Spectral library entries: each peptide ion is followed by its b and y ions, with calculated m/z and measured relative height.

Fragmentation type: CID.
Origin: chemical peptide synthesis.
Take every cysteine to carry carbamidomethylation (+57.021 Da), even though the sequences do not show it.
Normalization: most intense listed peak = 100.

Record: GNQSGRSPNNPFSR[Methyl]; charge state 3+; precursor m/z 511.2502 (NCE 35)
172.0717 8% [b2] | 189.1346 3% [y1] | 260.6476 18% [y4++] | 276.1666 3% [y2]
300.1302 10% [b3] | 300.6461 3% [b6++] | 317.6690 5% [y5++] | 344.1621 1% [b7++]
387.1623 10% [b4] | 392.6884 2% [b8++] | 423.2350 18% [y3] | 449.7099 12% [b9++]
466.7329 14% [y8++] | 520.2878 46% [y4] | 544.7834 5% [y9++] | 555.2578 2% [b11++]
573.2941 86% [y10++] | 600.2849 3% [b6] | 616.8102 100% [y11++] | 628.7920 3% [b12++]
634.3307 10% [y5] | 672.3080 14% [b13++] | 680.8395 53% [y12++] | 687.3169 4% [b7]
748.3737 2% [y6] | 845.4265 1% [y7] | 898.4126 2% [b9] | 1012.4555 2% [b10]

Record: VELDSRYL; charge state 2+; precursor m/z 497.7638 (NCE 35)
229.1183 43% [b2] | 295.1652 6% [y2] | 342.2024 13% [b3] | 383.7083 15% [y6++]
432.2165 14% [b7++] | 448.2296 5% [y7++] | 451.2664 6% [y3] | 457.2293 8% [b4]
538.2984 11% [y4] | 544.2613 3% [b5] | 653.3253 32% [y5] | 700.3624 6% [b6]
766.4094 100% [y6] | 863.4258 7% [b7] | 895.4520 2% [y7]

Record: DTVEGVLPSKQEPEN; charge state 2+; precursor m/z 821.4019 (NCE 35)
359.1561 24% [y3] | 445.1929 2% [b4] | 488.1987 2% [y4] | 502.2144 2% [b5]
570.7984 2% [y10++] | 599.3091 1% [y11++] | 601.2828 18% [b6] | 616.2573 2% [y5]
642.3275 1% [b12++] | 663.8304 3% [y12++] | 690.8539 2% [b13++] | 713.3646 2% [y13++]
714.3668 42% [b7] | 744.3522 3% [y6] | 755.3752 18% [b14++] | 763.8885 3% [y14++]
811.4196 2% [b8] | 831.3843 1% [y7] | 898.4517 1% [b9] | 928.4371 100% [y8]
1026.5466 2% [b10] | 1041.5211 34% [y9] | 1140.5895 2% [y10] | 1154.6052 5% [b11]
1197.6110 5% [y11] | 1283.6478 61% [b12]

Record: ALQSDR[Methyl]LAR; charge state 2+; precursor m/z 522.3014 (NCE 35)
175.1190 21% [y1] | 185.1284 6% [b2] | 246.1561 7% [y2] | 265.1821 100% [y4++]
313.1870 10% [b3] | 322.6956 5% [y5++] | 359.2401 15% [y3] | 366.2116 4% [y6++]
400.2191 2% [b4] | 430.2408 10% [y7++] | 435.2456 2% [b8++] | 486.7829 4% [y8++]
515.2460 9% [b5] | 529.3569 20% [y4] | 685.3628 7% [b6] | 731.4158 2% [y6]
798.4468 6% [b7] | 859.4744 1% [y7] | 869.4839 48% [b8]

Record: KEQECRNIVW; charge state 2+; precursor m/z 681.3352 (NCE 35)
205.0972 2% [y1] | 258.1448 3% [b2] | 304.1656 3% [y2] | 473.2140 4% [b7++]
515.2460 5% [b4] | 529.7560 35% [b8++] | 579.2902 100% [b9++] | 617.2877 3% [y9++]
831.3777 2% [b6] | 847.4243 9% [y6] | 945.4207 2% [b7] | 976.4669 4% [y7]
1058.5048 7% [b8] | 1104.5255 5% [y8] | 1157.5731 4% [b9] | 1233.5681 5% [y9]

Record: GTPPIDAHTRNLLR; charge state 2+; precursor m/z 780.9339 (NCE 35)
401.2871 1% [y3] | 455.2725 1% [y7++] | 490.7910 100% [y8++] | 515.3300 4% [y4]
548.3045 2% [y9++] | 580.7940 1% [b11++] | 581.2930 5% [b6] | 637.3360 1% [b12++]
652.3301 2% [b7] | 653.3729 2% [y11++] | 693.8781 23% [b13++] | 701.8993 34% [y12++]
752.4232 17% [y13++] | 772.4788 40% [y6] | 909.5377 1% [y7] | 980.5748 7% [y8]
1046.5377 2% [b10] | 1273.6648 1% [b12] | 1386.7488 10% [b13]

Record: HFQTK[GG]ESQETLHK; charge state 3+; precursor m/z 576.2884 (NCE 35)
199.1315 2% [y3++] | 257.6241 3% [b4++] | 284.1717 11% [y2] | 285.1346 37% [b2]
378.6930 9% [b5++] | 397.2558 12% [y3] | 413.1932 27% [b3] | 421.7220 100% [y7++]
443.2143 10% [b6++] | 486.7303 19% [b7++] | 498.3035 38% [y4] | 514.2408 37% [b4]
550.7596 31% [b8++] | 607.3122 20% [y9++] | 615.2809 8% [b9++] | 627.3461 39% [y5]
657.8361 20% [y10++] | 665.8047 15% [b10++] | 721.8654 14% [y11++] | 722.3468 31% [b11++]
755.4046 27% [y6] | 756.3787 25% [b5] | 790.8762 87% [b12++] | 795.3995 78% [y12++]
842.4366 57% [y7] | 885.4213 30% [b6] | 971.4792 11% [y8] | 972.4534 17% [b7]
1100.5120 2% [b8] | 1443.6863 2% [b11]

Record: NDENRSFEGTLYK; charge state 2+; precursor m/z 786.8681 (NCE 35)
310.1761 25% [y2] | 359.1198 1% [b3] | 423.2602 8% [y3] | 473.1627 1% [b4]
496.7070 2% [b8++] | 524.3079 4% [y4] | 525.2178 3% [b9++] | 575.7416 5% [b10++]
581.3293 33% [y5] | 607.8118 38% [y10++] | 629.2638 7% [b5] | 632.2836 3% [b11++]
672.3331 100% [y11++] | 710.3719 6% [y6] | 713.8153 4% [b12++] | 716.2958 4% [b6]
729.8466 5% [y12++] | 857.4404 4% [y7] | 863.3642 10% [b7] | 944.4724 11% [y8]
992.4068 41% [b8] | 1049.4282 6% [b9] | 1100.5735 2% [y9] | 1150.4760 19% [b10]
1214.6165 4% [y10] | 1263.5601 47% [b11] | 1426.6233 30% [b12]

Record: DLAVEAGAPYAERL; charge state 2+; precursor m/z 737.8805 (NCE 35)
229.1183 4% [b2] | 288.2030 5% [y2] | 300.1554 13% [b3] | 399.2238 11% [b4]
417.2456 5% [y3] | 488.2827 6% [y4] | 528.2664 10% [b5] | 538.7722 3% [y10++]
588.3064 9% [y11++] | 599.3035 31% [b6] | 623.8250 9% [y12++] | 651.3461 2% [y5]
656.3250 16% [b7] | 672.3331 18% [b13++] | 680.3670 2% [y13++] | 727.3621 35% [b8]
748.3988 100% [y6] | 819.4359 24% [y7] | 876.4574 53% [y8] | 947.4945 33% [y9]
987.4782 5% [b10] | 1058.5153 5% [b11] | 1076.5371 42% [y10] | 1175.6055 6% [y11]
1187.5579 7% [b12] | 1246.6426 1% [y12]

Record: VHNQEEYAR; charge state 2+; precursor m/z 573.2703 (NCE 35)
175.1190 1% [y1] | 237.1346 37% [b2] | 240.1217 1% [b4++] | 246.1561 2% [y2]
334.1559 2% [y5++] | 351.1775 9% [b3] | 409.2194 7% [y3] | 450.6960 4% [b7++]
455.2067 1% [y7++] | 479.2361 3% [b4] | 523.7361 41% [y8++] | 538.2620 6% [y4]
667.3046 9% [y5] | 737.3213 5% [b6] | 795.3632 20% [y6] | 900.3846 2% [b7]
909.4061 100% [y7] | 971.4218 2% [b8]

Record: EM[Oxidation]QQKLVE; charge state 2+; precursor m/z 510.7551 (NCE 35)
148.0604 16% [y1] | 247.1288 29% [y2] | 277.0853 2% [b2] | 360.2129 5% [y3]
372.7162 2% [y6++] | 387.6944 27% [b6++] | 405.1439 3% [b3] | 437.2286 100% [b7++]
446.2339 17% [y7++] | 488.3079 14% [y4] | 616.3665 5% [y5] | 661.2974 2% [b5]
744.4250 6% [y6] | 774.3815 26% [b6] | 873.4499 39% [b7]

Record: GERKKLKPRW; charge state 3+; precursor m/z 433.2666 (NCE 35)
293.6766 4% [y4++] | 300.1848 27% [b5++] | 343.1725 12% [b3] | 350.2187 5% [y5++]
356.7269 20% [b6++] | 361.1983 4% [y2] | 414.2661 29% [y6++] | 420.7743 96% [b7++]
458.2510 100% [y3] | 471.2674 20% [b4] | 478.3136 5% [y7++] | 547.3513 12% [b9++]
556.3642 43% [y8++] | 586.3460 20% [y4] | 599.3624 21% [b5] | 699.4301 16% [y5]
712.4464 14% [b6]

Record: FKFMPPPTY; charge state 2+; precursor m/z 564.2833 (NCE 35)
182.0812 3% [y1] | 276.1707 5% [b2] | 283.1288 1% [y2] | 374.6962 1% [b6++]
380.1816 8% [y3] | 423.2391 4% [b3] | 473.7464 7% [b8++] | 477.2344 29% [y4]
554.2795 80% [b4] | 574.2871 100% [y5] | 651.3323 20% [b5] | 705.3276 2% [y6]
748.3851 5% [b6] | 845.4379 2% [b7] | 852.3961 5% [y7] | 946.4855 9% [b8]